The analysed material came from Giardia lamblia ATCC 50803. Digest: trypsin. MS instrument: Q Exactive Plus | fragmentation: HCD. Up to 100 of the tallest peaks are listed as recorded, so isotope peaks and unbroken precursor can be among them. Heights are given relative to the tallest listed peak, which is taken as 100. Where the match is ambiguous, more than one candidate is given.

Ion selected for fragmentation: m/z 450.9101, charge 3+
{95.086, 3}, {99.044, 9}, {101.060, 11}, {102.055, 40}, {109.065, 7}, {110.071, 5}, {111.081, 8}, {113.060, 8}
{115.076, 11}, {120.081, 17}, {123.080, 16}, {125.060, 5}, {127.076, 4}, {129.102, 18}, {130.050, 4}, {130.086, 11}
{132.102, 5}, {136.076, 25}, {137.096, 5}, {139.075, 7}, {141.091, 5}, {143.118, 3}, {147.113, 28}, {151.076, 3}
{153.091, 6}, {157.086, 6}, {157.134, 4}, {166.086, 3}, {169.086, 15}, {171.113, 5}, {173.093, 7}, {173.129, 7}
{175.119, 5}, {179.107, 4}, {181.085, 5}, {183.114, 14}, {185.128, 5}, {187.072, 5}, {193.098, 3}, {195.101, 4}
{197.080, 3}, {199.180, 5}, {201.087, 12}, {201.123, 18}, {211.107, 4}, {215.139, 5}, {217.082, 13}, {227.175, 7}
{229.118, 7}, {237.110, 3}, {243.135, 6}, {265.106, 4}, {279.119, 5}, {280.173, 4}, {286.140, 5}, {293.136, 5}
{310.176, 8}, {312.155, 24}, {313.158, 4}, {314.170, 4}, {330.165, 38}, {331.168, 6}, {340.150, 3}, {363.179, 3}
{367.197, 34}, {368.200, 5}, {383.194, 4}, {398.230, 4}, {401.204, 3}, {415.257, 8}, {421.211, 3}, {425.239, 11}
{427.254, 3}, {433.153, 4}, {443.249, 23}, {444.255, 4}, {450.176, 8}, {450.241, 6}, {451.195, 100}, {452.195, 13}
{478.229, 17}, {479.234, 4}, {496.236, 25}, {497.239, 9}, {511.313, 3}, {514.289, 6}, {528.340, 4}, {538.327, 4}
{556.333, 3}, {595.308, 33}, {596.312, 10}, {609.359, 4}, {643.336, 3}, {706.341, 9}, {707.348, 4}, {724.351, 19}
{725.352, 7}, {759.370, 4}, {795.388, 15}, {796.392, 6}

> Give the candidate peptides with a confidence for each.
LSELLAEVEGYK (prob. 0.99)

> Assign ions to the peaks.
y1 at 147.113, y2 at 310.176, y3 at 367.197, y4 at 496.236, y5 at 595.308, y6 at 724.351, y7 at 795.388, b2 at 201.123, b3 at 330.165, b4 at 443.249, b5 at 556.333, y1-H2O at 129.102, y1-NH3 at 130.086, y4-H2O at 478.229, y6-H2O at 706.341, b2-H2O at 183.114, b3-H2O at 312.155, b4-H2O at 425.239, b5-H2O at 538.327, b6-H2O at 609.359, a2 at 173.129, a4 at 415.257, a5 at 528.340, int. LA-CO at 157.134, int. AE-CO at 173.093, int. LA at 185.128, int. EG at 187.072, int. LL-CO at 199.180, int. AE at 201.087, int. EV-H2O at 211.107, int. EL-CO at 215.139, int. SE at 217.082, int. LL at 227.175, int. EV at 229.118, int. EL at 243.135, int. VEG at 286.140, int. LAE at 314.170, int. ELLA at 427.254, E immonium at 102.055, Y immonium at 136.076, b3-H2O M+1 at 313.158, b3 M+1 at 331.168, y3 M+1 at 368.200, b4 M+1 at 444.255, y4-H2O M+1 at 479.234, y4 M+1 at 497.239, y5 M+1 at 596.312, y6-H2O M+1 at 707.348, y6 M+1 at 725.352, y7 M+1 at 796.392

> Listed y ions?
y1, y2, y3, y4, y5, y6 and y7.